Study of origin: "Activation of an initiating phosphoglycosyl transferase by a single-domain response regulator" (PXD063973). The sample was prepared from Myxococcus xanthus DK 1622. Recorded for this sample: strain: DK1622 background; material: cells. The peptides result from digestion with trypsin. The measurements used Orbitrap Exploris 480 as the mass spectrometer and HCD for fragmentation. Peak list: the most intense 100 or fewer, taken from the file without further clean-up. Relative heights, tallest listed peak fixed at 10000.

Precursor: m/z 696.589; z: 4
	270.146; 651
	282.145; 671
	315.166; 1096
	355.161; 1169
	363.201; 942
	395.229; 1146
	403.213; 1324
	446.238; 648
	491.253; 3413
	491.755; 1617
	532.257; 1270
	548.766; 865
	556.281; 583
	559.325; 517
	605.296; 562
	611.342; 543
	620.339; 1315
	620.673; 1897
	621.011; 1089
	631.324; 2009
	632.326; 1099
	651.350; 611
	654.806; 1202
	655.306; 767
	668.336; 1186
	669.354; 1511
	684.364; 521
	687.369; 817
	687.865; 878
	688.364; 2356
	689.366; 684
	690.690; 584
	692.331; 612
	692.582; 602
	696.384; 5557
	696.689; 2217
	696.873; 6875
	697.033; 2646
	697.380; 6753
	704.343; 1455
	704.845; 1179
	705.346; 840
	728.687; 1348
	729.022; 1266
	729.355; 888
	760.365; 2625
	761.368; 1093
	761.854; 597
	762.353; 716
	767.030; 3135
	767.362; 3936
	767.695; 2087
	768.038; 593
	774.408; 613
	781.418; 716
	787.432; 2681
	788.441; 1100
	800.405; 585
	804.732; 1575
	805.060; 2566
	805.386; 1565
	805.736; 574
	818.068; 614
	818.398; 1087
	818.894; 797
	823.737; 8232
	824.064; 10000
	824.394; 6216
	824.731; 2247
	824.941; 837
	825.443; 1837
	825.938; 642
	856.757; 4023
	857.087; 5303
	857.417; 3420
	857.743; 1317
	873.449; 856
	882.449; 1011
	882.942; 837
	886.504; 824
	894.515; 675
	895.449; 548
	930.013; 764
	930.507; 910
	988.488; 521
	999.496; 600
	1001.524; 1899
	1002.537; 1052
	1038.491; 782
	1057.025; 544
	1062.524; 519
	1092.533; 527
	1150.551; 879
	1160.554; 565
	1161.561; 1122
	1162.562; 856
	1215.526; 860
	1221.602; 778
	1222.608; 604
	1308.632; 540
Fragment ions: 395.229 (y3 +FTK), 491.253 (y8++), 548.766 (y9++ +D), 1308.632 (y11 +PD), 654.806 (y11++), 704.343 (y12++ +V), 761.854 (y13++ +D), 818.398 (y14++ +L), 882.449 (y15++ +K), 999.496 (y17++ +SF), 1057.025 (y18++ +D), 1092.533 (y19++ +A), 728.687 (y19+++), 767.030 (y20+++ +D), 804.732 (y21+++ +L), 823.737 (y22+++ +G), 856.757 (y23+++ +V), 315.166 (b3 +TNV), 631.324 (b12++), 873.449 (y15-H2O++), 355.161 (b4-NH3), 692.331 (precursor-NH3++++), 363.201 (internal-SFK), 491.755 (y8++ isotope), 655.306 (y11++ isotope), 692.582 (precursor-NH3++++ isotope), 704.845 (y12++ isotope), 705.346 (y12++ 2nd isotope), 729.022 (y19+++ isotope), 729.355 (y19+++ 2nd isotope), 762.353 (y13++ isotope), 767.362 (y20+++ isotope), 767.695 (y20+++ 2nd isotope), 805.060 (y21+++ isotope), 818.894 (y14++ isotope), 824.064 (y22+++ isotope), 824.394 (y22+++ 2nd isotope), 824.731 (y22+++ 3rd isotope), 857.087 (y23+++ isotope), 857.417 (y23+++ 2nd isotope), 857.743 (y23+++ 3rd isotope)
Leading candidate: TNVGLDADSFKLDVPDDTRVDDFTK (99%)
Calculated monoisotopic mass: 2782.3297 Da
Matched intensity: 52%
Bond coverage: 15 of 24
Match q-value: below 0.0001
Protein: Outer membrane lipoprotein carrier protein LolA (lolA, Q1DC93)
Position in protein: 191-215
Measured neutral mass: 2782.327 Da
Likely also present: GLGYDVVEIDVGR, 2+, precursor 696.36. Ions: 446.238 (y4), 559.325 (y5), 605.296 (b6), 688.364 (y6), 787.432 (y7), 886.504 (y8), 1001.524 (y9)